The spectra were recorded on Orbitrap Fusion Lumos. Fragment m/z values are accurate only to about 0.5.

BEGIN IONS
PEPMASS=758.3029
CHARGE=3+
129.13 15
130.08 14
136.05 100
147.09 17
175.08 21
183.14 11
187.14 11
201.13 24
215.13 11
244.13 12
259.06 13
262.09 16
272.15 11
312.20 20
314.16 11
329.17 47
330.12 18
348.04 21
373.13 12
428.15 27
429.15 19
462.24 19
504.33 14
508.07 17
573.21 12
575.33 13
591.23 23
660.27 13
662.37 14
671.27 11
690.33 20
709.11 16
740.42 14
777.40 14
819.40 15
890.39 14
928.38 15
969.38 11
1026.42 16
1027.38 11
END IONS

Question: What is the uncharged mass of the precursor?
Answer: From (m/z − 1.00728) × 3 we get 2271.887 Da.

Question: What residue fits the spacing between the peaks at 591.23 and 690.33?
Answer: Measured gap 99.10 versus residue mass 99.07: a match to valine (V).

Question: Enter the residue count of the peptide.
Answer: It contains 20 residues.

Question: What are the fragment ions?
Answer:
147.09 y(1)
262.09 y(2)
462.24 y(4)
591.23 y(5)
690.33 y(6)
819.40 y(7)
890.39 y(8)
1026.42 b(9)
244.13 y(2)-18
373.13 y(3)-18
573.21 y(5)-18
928.38 b(9)-98
129.13 b(2) or y(1)-18

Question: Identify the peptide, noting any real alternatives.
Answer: AGLEDS(ph)EEDVEEAEVEAEDK
Estimated probability: 99%

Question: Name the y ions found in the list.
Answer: y1, y2, y4, y5, y6, y7 and y8.

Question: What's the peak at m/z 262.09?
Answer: The peak at m/z 262.09 belongs to y(2), i.e. the last 2 residues (DK), charge 1+.